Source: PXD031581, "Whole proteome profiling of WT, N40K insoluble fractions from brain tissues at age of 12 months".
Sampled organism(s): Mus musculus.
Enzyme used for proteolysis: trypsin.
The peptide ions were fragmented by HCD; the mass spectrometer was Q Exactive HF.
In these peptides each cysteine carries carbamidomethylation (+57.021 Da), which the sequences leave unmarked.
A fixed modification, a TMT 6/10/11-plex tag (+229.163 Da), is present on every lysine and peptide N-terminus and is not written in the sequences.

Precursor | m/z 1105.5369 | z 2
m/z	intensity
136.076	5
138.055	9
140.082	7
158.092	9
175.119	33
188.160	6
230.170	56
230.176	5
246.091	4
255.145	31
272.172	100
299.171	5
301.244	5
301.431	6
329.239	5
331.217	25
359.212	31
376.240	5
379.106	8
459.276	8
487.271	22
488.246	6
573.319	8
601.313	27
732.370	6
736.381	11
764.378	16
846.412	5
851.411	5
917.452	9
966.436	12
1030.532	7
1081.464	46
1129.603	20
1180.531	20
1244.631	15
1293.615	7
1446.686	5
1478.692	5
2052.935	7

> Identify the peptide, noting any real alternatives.
EQNYSDDVLANMISEPR - 99%

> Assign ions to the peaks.
m/z 272.172: y2
m/z 230.170: tag ion
m/z 1081.464: b7
m/z 175.119: y1
m/z 359.212: b1
m/z 255.145: y2-NH3
m/z 601.313: b3
m/z 331.217: a1
m/z 487.271: b2
m/z 1129.603: y10
m/z 1180.531: b8
m/z 764.378: b4
m/z 1244.631: y11
m/z 966.436: b6
m/z 736.381: a4
m/z 158.092: y1-NH3
m/z 917.452: y8
m/z 573.319: a3
m/z 459.276: a2
m/z 1293.615: b9
m/z 1030.532: y9
m/z 732.370: y6
m/z 488.246: y4
m/z 851.411: b5
m/z 1478.692: b11
m/z 1446.686: y13
m/z 846.412: y7
m/z 299.171: internal-LAN
m/z 136.076: immonium Y
m/z 246.091: internal-NM